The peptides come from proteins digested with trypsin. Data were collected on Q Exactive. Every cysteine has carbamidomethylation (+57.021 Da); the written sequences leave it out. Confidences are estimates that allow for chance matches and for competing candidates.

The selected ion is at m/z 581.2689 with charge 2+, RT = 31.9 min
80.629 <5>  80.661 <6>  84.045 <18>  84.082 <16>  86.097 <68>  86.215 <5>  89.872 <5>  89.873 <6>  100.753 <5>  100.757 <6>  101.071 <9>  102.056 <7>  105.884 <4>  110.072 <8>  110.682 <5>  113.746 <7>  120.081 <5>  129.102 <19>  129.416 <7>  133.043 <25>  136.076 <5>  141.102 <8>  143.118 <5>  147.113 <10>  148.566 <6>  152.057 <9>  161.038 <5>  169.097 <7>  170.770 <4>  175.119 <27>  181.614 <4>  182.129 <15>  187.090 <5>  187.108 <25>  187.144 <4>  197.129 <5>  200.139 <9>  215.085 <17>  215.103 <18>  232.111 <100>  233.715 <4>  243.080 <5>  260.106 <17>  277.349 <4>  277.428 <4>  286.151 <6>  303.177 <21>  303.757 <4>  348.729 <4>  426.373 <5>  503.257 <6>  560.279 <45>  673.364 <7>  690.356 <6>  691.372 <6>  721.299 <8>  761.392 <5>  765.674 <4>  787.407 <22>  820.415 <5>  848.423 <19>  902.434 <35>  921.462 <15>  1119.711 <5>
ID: CVDNLGAEQR [0.99]
Theoretical neutral mass: 1160.5244 Da
Error: -1.0 ppm
Bond coverage: 7 of 9
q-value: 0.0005
Neutral mass: 1160.523 Da
Stretches of unproven order: C1-V2, A7-E8
Fragment assignments: 175.119 [y1], 303.177 [y2], 503.257 [y4], 560.279 [y5], 673.364 [y6], 787.407 [y7], 902.434 [y8], 260.106 [b2], 286.151 [y2-17], 133.043 [a1], 232.111 [a2], 187.108 [VD-28 internal], 215.103 [VD internal], 84.045 [E-18 immonium], 86.097 [L/I immonium], 101.071 [Q immonium], 102.056 [E immonium]